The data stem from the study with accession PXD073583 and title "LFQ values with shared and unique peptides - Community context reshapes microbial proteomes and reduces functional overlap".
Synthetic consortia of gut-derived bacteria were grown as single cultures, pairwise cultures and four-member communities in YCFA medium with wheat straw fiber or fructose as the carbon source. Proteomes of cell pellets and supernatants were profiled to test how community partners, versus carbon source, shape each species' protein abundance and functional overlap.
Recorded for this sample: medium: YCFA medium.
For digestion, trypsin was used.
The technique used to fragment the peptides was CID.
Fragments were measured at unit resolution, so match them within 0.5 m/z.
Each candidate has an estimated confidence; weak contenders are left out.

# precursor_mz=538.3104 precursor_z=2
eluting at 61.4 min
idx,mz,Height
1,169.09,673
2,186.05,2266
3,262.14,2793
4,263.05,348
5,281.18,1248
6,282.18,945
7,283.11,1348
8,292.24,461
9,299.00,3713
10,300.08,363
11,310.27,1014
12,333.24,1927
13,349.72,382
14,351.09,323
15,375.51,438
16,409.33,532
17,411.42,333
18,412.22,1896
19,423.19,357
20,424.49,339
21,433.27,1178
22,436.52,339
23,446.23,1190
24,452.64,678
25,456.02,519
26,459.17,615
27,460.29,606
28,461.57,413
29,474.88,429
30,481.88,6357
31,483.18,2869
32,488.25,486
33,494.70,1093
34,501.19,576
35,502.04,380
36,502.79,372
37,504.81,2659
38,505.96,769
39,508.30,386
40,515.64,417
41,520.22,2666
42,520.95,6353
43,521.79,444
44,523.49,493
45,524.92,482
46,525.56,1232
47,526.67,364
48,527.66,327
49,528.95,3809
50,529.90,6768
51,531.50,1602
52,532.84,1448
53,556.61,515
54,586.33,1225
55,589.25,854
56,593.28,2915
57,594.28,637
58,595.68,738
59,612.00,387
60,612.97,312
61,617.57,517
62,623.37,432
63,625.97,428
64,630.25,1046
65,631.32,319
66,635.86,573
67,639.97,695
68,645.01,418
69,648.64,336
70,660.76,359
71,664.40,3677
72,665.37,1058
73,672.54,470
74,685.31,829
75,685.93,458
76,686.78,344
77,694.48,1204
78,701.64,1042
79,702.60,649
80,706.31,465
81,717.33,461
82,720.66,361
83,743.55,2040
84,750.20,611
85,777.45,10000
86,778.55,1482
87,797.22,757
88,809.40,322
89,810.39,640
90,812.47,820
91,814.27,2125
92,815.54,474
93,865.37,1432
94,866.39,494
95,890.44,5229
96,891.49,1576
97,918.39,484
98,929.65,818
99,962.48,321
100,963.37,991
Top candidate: GQIIAFLADK [99%]
PTMs: none
Calculated mass: 1074.6073 Da
Error: -1.0 ppm
Bond coverage: 8 of 9
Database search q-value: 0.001
Species: Butyrivibrio fibrisolvens
Neutral mass: 1074.606 Da
Fragment ions: y2 (262.14), y3 (333.24), y4 (446.23), y5 (593.28), y6 (664.40), y7 (777.45), y8 (890.44), b2 (186.05), b3 (299.00), b4 (412.22), b5 (483.18), b6 (630.25), b7 (743.55), b8 (814.27), b9 (929.65), b2-17 (169.09), b3-18 (281.18), precursor-18^2 (528.95), y5 iso1 (594.28), b6 iso1 (631.32), y6 iso1 (665.37), y7 iso1 (778.55), y8 iso1 (891.49)